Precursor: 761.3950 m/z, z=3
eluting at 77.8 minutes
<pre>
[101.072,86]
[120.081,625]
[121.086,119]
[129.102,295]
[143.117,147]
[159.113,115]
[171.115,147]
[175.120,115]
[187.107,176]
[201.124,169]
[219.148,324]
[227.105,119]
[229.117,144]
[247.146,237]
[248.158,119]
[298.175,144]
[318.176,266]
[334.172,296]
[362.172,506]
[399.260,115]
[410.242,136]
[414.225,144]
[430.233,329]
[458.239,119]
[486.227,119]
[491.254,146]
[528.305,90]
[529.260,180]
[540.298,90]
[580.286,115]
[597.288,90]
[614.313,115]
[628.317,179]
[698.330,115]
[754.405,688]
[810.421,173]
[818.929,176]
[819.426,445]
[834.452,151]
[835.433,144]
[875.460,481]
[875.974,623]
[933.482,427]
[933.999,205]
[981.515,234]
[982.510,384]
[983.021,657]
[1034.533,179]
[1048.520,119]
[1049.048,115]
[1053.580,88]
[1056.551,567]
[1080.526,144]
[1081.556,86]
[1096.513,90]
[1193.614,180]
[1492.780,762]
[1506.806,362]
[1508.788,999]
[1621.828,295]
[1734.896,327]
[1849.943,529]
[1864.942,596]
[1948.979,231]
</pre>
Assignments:
y1	175.120
y5	597.288
y8	981.515
y8(2+)	491.254
y13	1492.780
y14	1621.828
y15	1734.896
y16	1849.943
y17	1948.979
y18(2+)	1048.520
b2	187.107
b3	334.172
y7-H2O	834.452
y7-NH3	835.433
a2	159.113
int. FVD	362.172
Imm-F	120.081
Proposed peptides:
  SVFVDLEPSVIDEVRTGTYR - 90%
Modified residues: none
Explained intensity: 29%
Order not fixed by the main ion series: S1-V2, P8-D12, E13-R15, T16-Y19

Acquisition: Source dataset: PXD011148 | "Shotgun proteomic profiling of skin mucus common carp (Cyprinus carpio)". Sample: Cyprinus carpio. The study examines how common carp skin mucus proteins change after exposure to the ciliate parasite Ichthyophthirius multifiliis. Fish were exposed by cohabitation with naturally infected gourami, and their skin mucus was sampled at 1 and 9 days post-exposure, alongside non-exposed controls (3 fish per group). Sample details: material: skin mucus; treatment: non-exposed control; group: non-exposed control. The digest was prepared with trypsin. Spectrometer: TripleTOF 5600.